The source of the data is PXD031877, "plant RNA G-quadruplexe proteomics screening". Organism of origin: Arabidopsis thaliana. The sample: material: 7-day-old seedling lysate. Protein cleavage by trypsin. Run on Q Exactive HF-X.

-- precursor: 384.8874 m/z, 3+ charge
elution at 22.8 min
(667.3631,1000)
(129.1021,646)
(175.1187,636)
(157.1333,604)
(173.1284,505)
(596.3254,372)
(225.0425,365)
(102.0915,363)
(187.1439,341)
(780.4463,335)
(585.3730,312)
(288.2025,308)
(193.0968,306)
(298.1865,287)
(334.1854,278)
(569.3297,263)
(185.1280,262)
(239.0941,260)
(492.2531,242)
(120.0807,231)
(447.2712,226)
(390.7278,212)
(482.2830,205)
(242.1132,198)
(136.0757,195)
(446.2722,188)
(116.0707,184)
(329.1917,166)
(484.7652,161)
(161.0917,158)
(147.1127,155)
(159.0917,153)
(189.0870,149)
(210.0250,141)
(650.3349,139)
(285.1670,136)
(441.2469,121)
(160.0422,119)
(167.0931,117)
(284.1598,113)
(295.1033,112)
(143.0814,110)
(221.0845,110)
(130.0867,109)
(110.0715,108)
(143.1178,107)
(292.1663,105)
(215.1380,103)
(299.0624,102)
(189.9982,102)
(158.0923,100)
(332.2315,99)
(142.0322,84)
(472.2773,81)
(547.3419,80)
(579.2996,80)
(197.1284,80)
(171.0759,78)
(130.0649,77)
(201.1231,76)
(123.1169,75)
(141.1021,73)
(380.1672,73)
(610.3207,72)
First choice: LASTIANH[+57.0215]IR
Reliability: 0.90
Modifications: carbamidomethylation on H8; Theoretical neutral mass: 1151.6411 Da; Intensity explained: 37%; Backbone bonds with an ion: 8 of 9; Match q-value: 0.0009; Species: Arabidopsis thaliana; Neutral mass: 1151.640 Da; Residues whose order the peaks leave open: L1-A2
Identified fragments:
110.0715	H immonium
157.1333	a(2)
158.0923	y(1)-NH3
175.1187	y(1)
185.1280	b(2)
288.2025	y(2)
334.1854	y(5)²⁺
380.1672	int(ANH[+57.0215])
390.7278	y(6)²⁺
441.2469	y(7)²⁺
482.2830	y(3)
484.7652	y(8)²⁺
579.2996	y(4)-NH3
596.3254	y(4)
650.3349	y(5)-NH3
667.3631	y(5)
780.4463	y(6)